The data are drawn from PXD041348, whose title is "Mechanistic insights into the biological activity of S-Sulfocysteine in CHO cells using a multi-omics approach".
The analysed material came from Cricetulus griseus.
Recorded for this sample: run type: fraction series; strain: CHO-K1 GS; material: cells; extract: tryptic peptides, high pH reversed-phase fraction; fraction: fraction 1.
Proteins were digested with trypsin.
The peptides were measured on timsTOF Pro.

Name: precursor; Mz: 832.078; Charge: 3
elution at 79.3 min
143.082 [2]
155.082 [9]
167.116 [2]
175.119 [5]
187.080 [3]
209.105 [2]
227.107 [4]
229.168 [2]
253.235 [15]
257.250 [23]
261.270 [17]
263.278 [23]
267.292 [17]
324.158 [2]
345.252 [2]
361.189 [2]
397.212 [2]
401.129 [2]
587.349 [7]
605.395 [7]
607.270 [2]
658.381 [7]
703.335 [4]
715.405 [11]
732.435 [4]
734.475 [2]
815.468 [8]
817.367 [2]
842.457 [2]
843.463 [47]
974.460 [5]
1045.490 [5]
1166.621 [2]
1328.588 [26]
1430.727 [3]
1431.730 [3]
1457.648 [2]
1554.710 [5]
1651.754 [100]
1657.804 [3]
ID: (tmtpro)-GPGAAGQPPEPGEAAAEGAAEEAR - fairly high
PTMs: a TMTpro tag on the N-terminus | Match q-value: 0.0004 | From protein: Golgi resident protein GCP60 (A0A8C2LIF3) | Protein positions: 47-70 | Observed mass: 2493.212 Da | Residues the ladder does not order: G1-A4, P11-E13, A15-E17, G18-A23
Labelled peaks:
* 143.082 = int(AA)
* 155.082 = int(PG)
* 175.119 = y1+
* 324.158 = int(PPE)
* 587.349 = b4+
* 607.270 = y13-H2O++
* 658.381 = b5+
* 703.335 = y7+
* 715.405 = b6+
* 815.468 = a7+
* 817.367 = y17-H2O++
* 843.463 = b7+
* 974.460 = y10+
* 1045.490 = y11+
* 1166.621 = b10+
* 1431.730 = b13-H2O+
* 1457.648 = y15+
* 1554.710 = y16+
* 1651.754 = y17+